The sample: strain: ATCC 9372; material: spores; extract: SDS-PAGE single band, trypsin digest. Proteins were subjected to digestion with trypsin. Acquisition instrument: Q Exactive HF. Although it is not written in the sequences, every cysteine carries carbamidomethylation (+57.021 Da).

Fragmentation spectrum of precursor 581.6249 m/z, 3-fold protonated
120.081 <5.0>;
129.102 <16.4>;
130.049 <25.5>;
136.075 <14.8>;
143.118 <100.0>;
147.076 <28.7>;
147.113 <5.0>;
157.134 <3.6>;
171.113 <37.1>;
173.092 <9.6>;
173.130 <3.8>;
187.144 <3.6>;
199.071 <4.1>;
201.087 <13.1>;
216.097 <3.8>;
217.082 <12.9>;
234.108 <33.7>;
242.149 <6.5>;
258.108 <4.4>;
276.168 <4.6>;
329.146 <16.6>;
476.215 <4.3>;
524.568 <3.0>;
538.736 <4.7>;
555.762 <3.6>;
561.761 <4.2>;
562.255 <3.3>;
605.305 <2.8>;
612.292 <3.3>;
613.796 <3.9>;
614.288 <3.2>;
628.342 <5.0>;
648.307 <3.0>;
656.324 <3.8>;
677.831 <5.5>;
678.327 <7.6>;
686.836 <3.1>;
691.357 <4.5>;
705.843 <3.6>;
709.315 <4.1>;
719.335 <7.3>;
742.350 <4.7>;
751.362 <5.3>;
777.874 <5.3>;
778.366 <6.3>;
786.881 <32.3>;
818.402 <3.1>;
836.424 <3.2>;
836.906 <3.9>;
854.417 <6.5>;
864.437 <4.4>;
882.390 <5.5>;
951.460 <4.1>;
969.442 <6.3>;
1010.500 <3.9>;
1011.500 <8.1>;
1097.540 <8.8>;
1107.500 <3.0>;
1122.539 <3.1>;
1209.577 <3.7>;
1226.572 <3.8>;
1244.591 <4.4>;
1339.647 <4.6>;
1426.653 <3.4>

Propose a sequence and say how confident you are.
AVAEQFKDYKDTLSQ
Estimated probability: 0.99

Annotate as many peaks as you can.
143.118 (a2); 171.113 (b2); 234.108 (y2); 786.881 (y13 2+); 147.076 (y1); 130.049 (y1-NH3); 329.146 (internal AEQ); 136.075 (Imm-Y); 201.087 (internal AE); 217.082 (y2-NH3); 173.092 (internal AE-CO); 1097.540 (y9); 678.327 (y11-NH3 2+); 854.417 (y7); 242.149 (b3); 778.366 (y13-NH3 2+); 969.442 (y8); 677.831 (y11-H2O 2+); 777.874 (y13-H2O 2+); 751.362 (y12 2+); 120.081 (Imm-F); 742.350 (y12-H2O 2+); 276.168 (internal FK); 691.357 (y6); 258.108 (internal EQ); 1244.591 (y10); 476.215 (y8-H2O 2+); 951.460 (y8-H2O); 613.796 (y10-H2O 2+); 216.097 (y2-H2O); 614.288 (y10-NH3 2+); 836.424 (y14 2+); 686.836 (y11 2+); 648.307 (b11 2+)

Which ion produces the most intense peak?
The peak at m/z 143.118 is the ion a2, which here means the first 2 residues (AV), charge 1+, minus CO.

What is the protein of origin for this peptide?
Uncharacterized protein (BATR1942_20255, A0ABN3ZHI6), residues 25 to 39.

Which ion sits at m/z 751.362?
The ion at m/z 751.362 is y12 2+, corresponding to the last 12 residues (EQFKDYKDTLSQ), charge 2+.